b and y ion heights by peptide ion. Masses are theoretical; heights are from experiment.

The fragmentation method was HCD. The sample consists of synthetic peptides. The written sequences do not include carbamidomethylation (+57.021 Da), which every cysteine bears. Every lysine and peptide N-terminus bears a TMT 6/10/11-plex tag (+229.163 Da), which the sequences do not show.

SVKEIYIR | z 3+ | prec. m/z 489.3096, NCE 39
175.119 ... 100 "y1"
288.203 ... 5 "y2"
317.202 ... 8 "b1"
387.268 ... 10 "b3++"
416.271 ... 6 "b2"
451.789 ... 82 "b4++"
508.331 ... 89 "b5++"
525.829 ... 7 "y6++"
564.350 ... 16 "y4"
575.363 ... 13 "y7++"
589.863 ... 90 "b6++"
646.405 ... 31 "b7++"
693.393 ... 5 "y5"

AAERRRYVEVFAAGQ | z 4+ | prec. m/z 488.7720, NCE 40
147.076 ... 58 "y1"
204.098 ... 38 "y2"
301.207 ... 5 "b1"
323.868 ... 2 "b6+++"
329.198 ... 5 "b4++"
372.244 ... 8 "b2"
378.223 ... 1 "b7+++"
407.248 ... 2 "b5++"
411.246 ... 5 "b8+++"
454.260 ... 100 "b9+++"
485.299 ... 4 "b6++"
487.283 ... 41 "b10+++"
501.287 ... 31 "b3"
536.305 ... 66 "b11+++"
559.984 ... 36 "b12+++"
566.831 ... 4 "b7++"
583.663 ... 5 "b13+++"
602.671 ... 5 "b14+++"
616.365 ... 4 "b8++"
657.388 ... 2 "b4"
680.886 ... 24 "b9++"
726.397 ... 4 "y12++"
730.420 ... 11 "b10++"
803.954 ... 12 "b11++"
839.473 ... 4 "b12++"

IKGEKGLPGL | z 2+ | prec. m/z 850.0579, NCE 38
286.176 ... 20 "y3"
343.254 ... 12 "b1"
399.260 ... 2 "y4"
622.421 ... 17 "b5++"
650.931 ... 66 "b6++"
678.934 ... 5 "y9++"
700.512 ... 12 "b2"
707.473 ... 100 "b7++"
756.000 ... 4 "b8++"
757.534 ... 3 "b3"
784.511 ... 14 "b9++"
813.540 ... 8 "y6"
886.576 ... 10 "b4"
942.582 ... 1 "y7"
999.604 ... 6 "y8"
1300.856 ... 5 "b6"
1356.861 ... 5 "y9"
1413.940 ... 5 "b7"

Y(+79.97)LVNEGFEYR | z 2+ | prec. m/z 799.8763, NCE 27
175.119 ... 15 "y1"
338.182 ... 41 "y2"
467.225 ... 3 "y3"
473.200 ... 12 "b1"
586.284 ... 4 "b2"
614.293 ... 2 "y4"
671.315 ... 23 "y5"
685.352 ... 10 "b3"
799.395 ... 100 "b4"
914.400 ... 7 "y7"
928.438 ... 20 "b5"
985.459 ... 4 "b6"
1013.469 ... 5 "y8"
1126.553 ... 5 "y9"
1132.528 ... 6 "b7"
1261.570 ... 20 "b8"
1424.634 ... 5 "b9"

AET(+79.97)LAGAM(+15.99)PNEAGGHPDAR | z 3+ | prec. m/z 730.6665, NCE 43
175.119 ... 24 "y1"
181.095 ... 4 "y3++"
246.156 ... 100 "y2"
298.151 ... 2 "y5++"
301.207 ... 13 "b1"
361.183 ... 3 "y3"
430.250 ... 16 "b2"
458.236 ... 20 "y4"
595.295 ... 4 "y5"
611.264 ... 4 "b3"
652.316 ... 4 "y6"
709.338 ... 14 "y7"
724.348 ... 7 "b4"
780.375 ... 15 "y8"
795.385 ... 4 "b5"
852.407 ... 10 "b6"
909.417 ... 4 "y9"
923.444 ... 4 "b7"
1023.460 ... 4 "y10"
1120.513 ... 10 "y11"

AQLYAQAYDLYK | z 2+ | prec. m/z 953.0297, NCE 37
301.207 ... 47 "b1"
376.276 ... 56 "y1"
429.266 ... 100 "b2"
539.339 ... 40 "y2"
542.350 ... 69 "b3"
652.423 ... 56 "y3"
705.413 ... 57 "b4"
767.450 ... 19 "y4"
776.450 ... 34 "b5"
904.509 ... 31 "b6"
930.513 ... 18 "y5"
975.546 ... 18 "b7"
1001.551 ... 17 "y6"
1129.609 ... 8 "y7"
1138.609 ... 6 "b8"
1200.646 ... 13 "y8"
1253.636 ... 23 "b9"
1363.710 ... 9 "y9"
1366.720 ... 6 "b10"
1476.794 ... 4 "y10"
1529.784 ... 2 "b11"
1604.852 ... 2 "y11"

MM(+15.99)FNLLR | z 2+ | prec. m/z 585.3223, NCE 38
175.119 ... 100 "y1"
288.203 ... 5 "y2"
361.211 ... 20 "b1"
401.287 ... 3 "y3"
508.246 ... 7 "b2"
515.330 ... 3 "y4"
655.315 ... 2 "b3"
662.398 ... 6 "y5"
769.357 ... 9 "b4"
882.442 ... 6 "b5"
995.526 ... 1 "b6"

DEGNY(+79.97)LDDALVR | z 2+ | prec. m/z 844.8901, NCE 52
175.119 ... 100 "y1"
274.187 ... 14 "y2"
345.197 ... 71 "b1"
387.271 ... 7 "y3"
458.309 ... 49 "y4"
474.240 ... 25 "b2"
531.261 ... 20 "b3"
573.336 ... 16 "y5"
645.304 ... 62 "b4"
888.334 ... 9 "b5"

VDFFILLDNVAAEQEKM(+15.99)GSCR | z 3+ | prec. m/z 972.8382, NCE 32
175.119 ... 15 "y1"
329.239 ... 34 "b1"
335.150 ... 5 "y2"
422.182 ... 5 "y3"
444.266 ... 88 "b2"
479.203 ... 18 "y4"
492.252 ... 12 "y6++"
556.773 ... 2 "y7++"
591.334 ... 32 "b3"
620.802 ... 11 "y8++"
626.238 ... 5 "y5"
685.324 ... 4 "y9++"
720.842 ... 5 "y10++"
738.402 ... 71 "b4"
756.361 ... 8 "y11++"
805.895 ... 5 "y12++"
851.486 ... 100 "b5"
862.917 ... 39 "y13++"
920.430 ... 8 "y14++"
964.570 ... 73 "b6"
976.972 ... 8 "y15++"
983.496 ... 4 "y6"
1033.514 ... 11 "y16++"
1077.655 ... 24 "b7"
1090.056 ... 6 "y17++"
1112.539 ... 5 "y7"
1146.138 ... 12 "b16++"
1163.590 ... 8 "y18++"
1192.682 ... 56 "b8"
1237.125 ... 18 "y19++"
1240.598 ... 5 "y8"
1248.167 ... 2 "b18++"
1294.638 ... 14 "y20++"
1306.724 ... 22 "b9"
1369.640 ... 5 "y9"
1371.698 ... 8 "b20++"
1405.793 ... 12 "b10"
1440.677 ... 10 "y10"
1476.830 ... 6 "b11"
1511.714 ... 11 "y11"
1547.867 ... 5 "b12"
1610.783 ... 1 "y12"
1676.910 ... 6 "b13"
1724.826 ... 2 "y13"
1804.968 ... 1 "b14"
1839.853 ... 2 "y14"
1934.011 ... 2 "b15"

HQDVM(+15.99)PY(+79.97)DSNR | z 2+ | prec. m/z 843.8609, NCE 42
175.119 ... 36 "y1"
289.162 ... 15 "y2"
367.229 ... 52 "b1"
376.194 ... 89 "y3"
491.221 ... 7 "y4"
495.288 ... 21 "b2"
610.315 ... 100 "b3"
709.383 ... 26 "b4"
831.303 ... 19 "y6"
856.418 ... 5 "b5"

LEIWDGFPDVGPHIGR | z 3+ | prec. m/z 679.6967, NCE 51
175.119 ... 10 "y1"
232.140 ... 10 "y2"
241.645 ... 6 "y4++"
290.172 ... 3 "y5++"
318.682 ... 2 "y6++"
343.254 ... 30 "b1"
345.224 ... 11 "y3"
472.297 ... 100 "b2"
482.283 ... 7 "y4"
576.301 ... 2 "y11++"
579.336 ... 8 "y5"
585.381 ... 26 "b3"
636.358 ... 12 "y6"
735.426 ... 15 "y7"
771.460 ... 3 "b4"
850.453 ... 4 "y8"
886.487 ... 12 "b5"
943.509 ... 4 "b6"
947.506 ... 3 "y9"